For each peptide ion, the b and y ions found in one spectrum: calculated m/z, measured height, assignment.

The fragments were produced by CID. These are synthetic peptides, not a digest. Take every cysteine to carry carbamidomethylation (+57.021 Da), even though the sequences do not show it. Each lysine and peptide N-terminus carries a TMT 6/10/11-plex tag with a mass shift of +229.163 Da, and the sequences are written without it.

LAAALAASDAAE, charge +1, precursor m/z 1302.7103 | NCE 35
414.291   24 b2
485.328   50 b3
556.366   64 b4
669.450   100 b5
740.487   80 b6
811.524   62 b7
818.389   2 y9
898.556   20 b8
960.463   2 y11
1013.583   60 b9
1084.620   50 b10
1155.657   34 b11

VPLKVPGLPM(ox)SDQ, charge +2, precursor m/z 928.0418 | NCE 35
329.239   6 b1
575.392   1 b7^2+
593.224   9 y5
631.934   7 b8^2+
753.978   2 b10^2+
763.926   6 y12^2+
797.494   4 b11^2+
855.007   26 b12^2+
860.382   17 y8
896.633   100 b4
959.450   2 y9
995.702   22 b5
1149.776   1 b7
1262.860   17 b8
1316.708   2 y10
1526.845   8 y12

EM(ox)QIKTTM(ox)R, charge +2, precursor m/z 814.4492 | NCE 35
423.202   33 y3
524.250   33 y4
603.352   67 b6^2+
635.346   100 y8^2+
747.391   33 b4

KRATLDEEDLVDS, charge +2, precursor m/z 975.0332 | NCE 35
572.366   25 b6^2+
636.887   4 b7^2+
701.409   7 b8^2+
743.529   1 b2
758.922   59 b9^2+
806.341   1 y7
814.566   1 b3
815.464   14 b10^2+
864.998   17 b11^2+
922.512   100 b12^2+
1143.725   6 b6

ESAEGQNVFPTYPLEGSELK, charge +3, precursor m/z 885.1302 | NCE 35
359.213   2 b1
376.276   25 y1
446.245   2 b2
489.360   26 y2
517.282   4 b3
551.321   15 y8^2+
618.402   7 y3
632.853   13 y9^2+
646.325   12 b4
683.377   3 y10^2+
703.346   8 b5
705.434   11 y4
731.903   100 y11^2+
762.456   22 y5
805.437   56 y12^2+
831.405   10 b6
854.972   10 y13^2+
891.498   5 y6
911.993   3 y14^2+
945.448   11 b7
976.022   6 y15^2+
1004.583   5 y7
1044.516   47 b8
1069.054   2 y17^2+
1101.635   50 y8
1104.573   7 y18^2+
1191.584   72 b9
1264.699   3 y9
1365.746   1 y10
1389.685   4 b11
1462.799   16 y11
1552.748   8 b12
1609.867   3 y12

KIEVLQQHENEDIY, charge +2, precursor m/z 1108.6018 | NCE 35
587.428   6 b1
649.416   4 b7^2+
700.512   7 b2
717.945   8 b8^2+
782.320   17 y6
829.555   10 b3
839.488   8 b10^2+
904.009   11 b11^2+
919.379   4 y7
928.623   14 b4
961.523   100 b12^2+
1018.065   42 b13^2+
1041.707   11 b5
1169.766   11 b6
1288.580   3 y10
1297.824   14 b7
1387.649   1 y11
1434.883   3 b8

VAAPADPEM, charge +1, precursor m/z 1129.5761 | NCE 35
329.239   2 b1
376.154   1 y3
400.276   7 b2
471.313   15 b3
639.403   3 b5
659.271   5 y6
730.308   2 y7
754.430   100 b6
801.345   1 y8
980.525   5 b8

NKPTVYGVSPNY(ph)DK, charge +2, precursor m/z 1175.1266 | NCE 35
344.213   3 b1
376.276   56 y1
491.303   5 y2
659.400   3 b8^2+
701.471   93 b2
702.916   30 b9^2+
734.332   10 y3
751.443   1 b10^2+
798.524   3 b3
848.375   18 y4
899.571   15 b4
929.979   3 b12^2+
945.428   91 y5
987.492   15 b13^2+
998.640   69 b5
1003.524   16 y13^2+
1032.460   87 y6
1131.528   13 y7
1161.703   32 b6
1188.550   31 y8
1218.725   24 b7
1317.793   100 b8
1351.613   46 y9
1404.825   57 b9
1450.682   8 y10
1501.878   1 b10
1551.729   19 y11
1615.921   5 b11
1648.782   49 y12
1858.950   5 b12
1973.977   45 b13

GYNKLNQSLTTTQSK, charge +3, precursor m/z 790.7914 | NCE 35
287.192   3 b1
376.276   18 y1
447.758   7 y6^2+
450.255   4 b2
461.282   11 b4^2+
463.308   41 y2
504.300   2 y7^2+
517.824   15 b5^2+
564.298   3 b3
574.845   42 b6^2+
591.366   31 y3
638.874   53 b7^2+
668.867   18 y10^2+
682.390   100 b8^2+
692.414   46 y4
725.409   33 y11^2+
738.932   74 b9^2+
793.462   3 y5
839.980   33 b11^2+
890.504   14 b12^2+
894.509   71 y6
904.038   4 y12^2+
921.556   3 b4
954.533   37 b13^2+
961.060   5 y13^2+
998.049   10 b14^2+
1007.593   27 y7
1034.640   8 b5
1042.591   4 y14^2+
1094.625   21 y8
1148.683   7 b6
1222.684   7 y9
1276.741   3 b7
1336.727   7 y10
1363.773   2 b8
1449.811   3 y11
1476.858   3 b9
1577.905   2 b10
1678.953   1 b11

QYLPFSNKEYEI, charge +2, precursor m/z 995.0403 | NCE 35
358.229   19 b1
521.292   45 b2
634.376   62 b3
678.356   4 y9^2+
718.919   11 b8^2+
731.429   2 b4
734.898   1 y10^2+
783.440   40 b9^2+
864.972   27 b10^2+
878.497   7 b5
910.508   4 y5
929.493   71 b11^2+
965.529   4 b6
1024.551   5 y6
1079.572   3 b7
1111.583   10 y7
1258.652   5 y8
1355.704   100 y9
1468.788   17 y10
1631.852   14 y11

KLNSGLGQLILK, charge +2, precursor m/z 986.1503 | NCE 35
376.276   71 y1
489.360   88 y2
536.350   5 b6^2+
564.861   11 b7^2+
587.428   73 b1
602.444   53 y3
628.890   91 b8^2+
636.398   1 y10^2+
685.432   75 b9^2+
700.512   30 b2
715.528   38 y4
741.974   73 b10^2+
798.516   37 b11^2+
814.555   42 b3
843.586   13 y5
900.608   54 y6
901.587   42 b4
958.609   28 b5
1013.692   11 y7
1070.714   39 y8
1071.693   52 b6
1128.714   21 b7
1157.745   36 y9
1256.773   53 b8
1271.788   46 y10
1369.857   72 b9
1384.873   68 y11
1482.941   100 b10
1596.025   79 b11

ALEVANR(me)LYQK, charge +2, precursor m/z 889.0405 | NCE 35
301.207   14 b1
376.276   38 y1
414.291   27 b2
499.303   6 b7^2+
504.334   19 y2
532.824   7 y6^2+
543.334   46 b3
555.845   2 b8^2+
568.343   10 y7^2+
617.877   49 y8^2+
637.377   8 b9^2+
642.402   29 b4
667.398   100 y3
682.398   10 y9^2+
701.406   16 b10^2+
713.440   24 b5
738.940   9 y10^2+
780.482   37 y4
827.482   34 b6
950.598   6 y5
997.599   9 b7
1064.641   14 y6
1110.683   6 b8
1135.678   17 y7
1234.747   23 y8
1273.747   25 b9
1363.790   34 y9
1401.805   35 b10
1476.874   9 y10

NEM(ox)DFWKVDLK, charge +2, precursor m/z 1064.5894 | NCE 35
489.360   100 y2
604.387   14 y3
697.434   43 y7^2+
735.318   29 b4
820.413   43 b9^2+
1393.861   71 y7
1639.819   71 b9